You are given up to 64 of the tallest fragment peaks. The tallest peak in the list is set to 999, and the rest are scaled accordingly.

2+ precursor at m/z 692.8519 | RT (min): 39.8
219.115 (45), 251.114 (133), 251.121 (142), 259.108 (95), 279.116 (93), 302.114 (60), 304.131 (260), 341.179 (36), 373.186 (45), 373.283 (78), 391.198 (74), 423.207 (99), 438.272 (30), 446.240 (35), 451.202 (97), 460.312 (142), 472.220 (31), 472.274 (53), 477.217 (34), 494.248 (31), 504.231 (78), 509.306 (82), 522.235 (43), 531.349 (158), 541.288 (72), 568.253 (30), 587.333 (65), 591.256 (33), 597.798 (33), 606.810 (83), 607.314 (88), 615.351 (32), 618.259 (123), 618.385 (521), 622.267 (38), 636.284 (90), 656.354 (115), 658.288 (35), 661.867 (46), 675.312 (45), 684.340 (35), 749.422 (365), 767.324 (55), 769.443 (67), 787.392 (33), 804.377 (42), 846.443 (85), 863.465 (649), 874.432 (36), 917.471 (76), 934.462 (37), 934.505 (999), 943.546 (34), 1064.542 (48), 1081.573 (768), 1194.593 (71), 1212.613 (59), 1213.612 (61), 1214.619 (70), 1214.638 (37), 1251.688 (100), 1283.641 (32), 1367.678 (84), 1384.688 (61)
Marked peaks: int. FA (219.115); int. MF-CO (251.121); int. MF (279.116); b3 (304.131); y3 (373.283); a4 (423.207); b4 (451.202); y4 (460.312); b5-H2O (504.231); b5 (522.235); y5 (531.349); y10 2+ (541.288); y11-H2O 2+ (597.798); y11 2+ (606.810); y11 2+ M+1 (607.314); y6 (618.385); b6 (636.284); prec-NH3 2+ (684.340); y7 (749.422); b7 (767.324); y8-NH3 (846.443); y8 (863.465); y9-NH3 (917.471); y9 (934.505); y10-NH3 (1064.542); y10 (1081.573); y11-H2O (1194.593); y11 (1212.613); y11 M+1 (1213.612); y11 M+2 (1214.619); y12 (1283.641)
Candidate: TAMFANMSASLIK (99%)
Error: +0.1 ppm
Cleavages seen: 10 of 12
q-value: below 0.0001
Taxon: Caulobacter vibrioides
Residues whose order the peaks leave open: L11-K13

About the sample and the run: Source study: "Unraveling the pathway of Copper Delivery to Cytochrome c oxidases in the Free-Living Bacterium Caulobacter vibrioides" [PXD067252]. Sample source (organism): Caulobacter vibrioides NA1000. Sample conditions: strain: NA1000; material: whole cells. Proteolysis was carried out with trypsin. Tandem mass spectra were obtained on timsTOF Pro.